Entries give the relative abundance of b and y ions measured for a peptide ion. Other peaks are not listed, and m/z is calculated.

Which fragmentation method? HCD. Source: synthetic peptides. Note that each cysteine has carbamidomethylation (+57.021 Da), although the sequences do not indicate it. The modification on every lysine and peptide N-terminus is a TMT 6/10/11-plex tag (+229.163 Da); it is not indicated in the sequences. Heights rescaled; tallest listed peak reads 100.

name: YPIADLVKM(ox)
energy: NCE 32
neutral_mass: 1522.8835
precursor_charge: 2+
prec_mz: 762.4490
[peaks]
(393.234,100%) [b1]
(490.286,3%) [b2]
(523.311,10%) [y2]
(566.336,6%) [y8^2]
(603.370,8%) [b3]
(622.380,4%) [y3]
(674.407,7%) [b4]
(679.926,37%) [b8^2]
(735.464,14%) [y4]
(789.434,28%) [b5]
(850.491,4%) [y5]
(902.518,7%) [b6]
(921.528,5%) [y6]
(1001.587,9%) [b7]
(1034.612,1%) [y7]
(1131.665,34%) [y8]

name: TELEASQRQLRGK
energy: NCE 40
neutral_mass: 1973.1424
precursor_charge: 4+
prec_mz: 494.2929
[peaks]
(295.203,3%) [y3^2]
(331.218,16%) [b1]
(351.745,5%) [y4^2]
(372.238,2%) [y7^3]
(376.276,7%) [y1]
(401.249,2%) [y8^3]
(415.774,10%) [y5^2]
(424.928,43%) [y9^3]
(433.297,30%) [y2]
(460.260,100%) [b2]
(467.942,1%) [y10^3]
(493.825,1%) [y6^2]
(505.637,12%) [y11^3]
(514.625,3%) [b11^3]
(533.632,2%) [b12^3]
(548.651,6%) [y12^3]
(572.812,6%) [b8^2]
(573.345,58%) [b3]
(693.383,23%) [b10^2]
(701.410,6%) [y10^2]
(702.387,48%) [b4]
(757.952,3%) [y11^2]
(773.424,9%) [b5]
(860.456,3%) [b6]

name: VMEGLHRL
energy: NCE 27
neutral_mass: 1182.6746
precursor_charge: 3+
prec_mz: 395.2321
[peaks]
(132.102,11%) [y1]
(213.135,36%) [y3^2]
(269.677,9%) [y4^2]
(288.203,13%) [y2]
(298.187,26%) [y5^2]
(329.239,43%) [b1]
(425.262,100%) [y3]
(428.229,2%) [y7^2]
(448.747,3%) [b6^2]
(460.279,57%) [b2]
(526.797,19%) [b7^2]
(538.346,13%) [y4]
(589.322,25%) [b3]
(595.367,34%) [y5]
(646.343,62%) [b4]
(724.410,9%) [y6]
(759.427,8%) [b5]
(855.451,2%) [y7]

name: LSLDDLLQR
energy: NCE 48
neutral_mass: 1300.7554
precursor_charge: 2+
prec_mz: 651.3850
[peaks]
(175.119,63%) [y1]
(303.178,10%) [y2]
(343.254,29%) [b1]
(416.262,8%) [y3]
(430.286,24%) [b2]
(529.346,52%) [y4]
(543.370,8%) [b3]
(644.373,26%) [y5]
(658.397,28%) [b4]
(759.400,3%) [y6]
(773.424,100%) [b5]
(886.508,12%) [b6]
(959.516,5%) [y8]

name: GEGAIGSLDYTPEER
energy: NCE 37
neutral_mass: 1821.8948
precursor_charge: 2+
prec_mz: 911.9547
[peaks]
(175.119,55%) [y1]
(287.192,15%) [b1]
(304.162,54%) [y2]
(416.234,32%) [b2]
(433.204,1%) [y3]
(473.256,22%) [b3]
(530.257,30%) [y4]
(544.293,63%) [b4]
(631.305,10%) [y5]
(657.377,38%) [b5]
(714.398,19%) [b6]
(794.368,100%) [y6]
(801.430,24%) [b7]
(909.395,9%) [y7]
(914.514,10%) [b8]
(1022.479,4%) [y8]
(1029.541,83%) [b9]
(1109.511,6%) [y9]
(1166.532,26%) [y10]
(1192.605,15%) [b10]
(1279.616,11%) [y11]
(1293.652,13%) [b11]
(1350.654,4%) [y12]
(1407.675,17%) [y13]
(1519.748,5%) [b13]
(1536.718,3%) [y14]
(1648.790,8%) [b14]